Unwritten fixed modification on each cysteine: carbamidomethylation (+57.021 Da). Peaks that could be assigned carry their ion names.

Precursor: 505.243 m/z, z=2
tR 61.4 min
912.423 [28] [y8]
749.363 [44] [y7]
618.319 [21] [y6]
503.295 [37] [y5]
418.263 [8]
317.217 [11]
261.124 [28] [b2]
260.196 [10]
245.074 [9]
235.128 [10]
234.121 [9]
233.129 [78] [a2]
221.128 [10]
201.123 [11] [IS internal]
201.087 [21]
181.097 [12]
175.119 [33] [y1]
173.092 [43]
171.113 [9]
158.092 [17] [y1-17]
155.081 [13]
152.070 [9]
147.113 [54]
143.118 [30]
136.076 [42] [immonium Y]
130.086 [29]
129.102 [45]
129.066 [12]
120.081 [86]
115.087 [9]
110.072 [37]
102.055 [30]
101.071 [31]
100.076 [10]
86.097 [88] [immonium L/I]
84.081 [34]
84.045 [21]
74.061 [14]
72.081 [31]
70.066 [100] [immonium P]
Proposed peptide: PYMDAISGR (confidence 99%)
Formula: C43H68N12O14S
Theoretical neutral mass: 1008.4699 Da
Intensity explained: 45%
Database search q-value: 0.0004
Protein's organism: Caenorhabditis elegans
Precursor neutral mass: 1008.471 Da
Stretches of unproven order: A5-G8

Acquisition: Species listed for the study: Caenorhabditis elegans and Homo sapiens. The proteins were cleaved with trypsin. Measured on Q Exactive HF (HCD).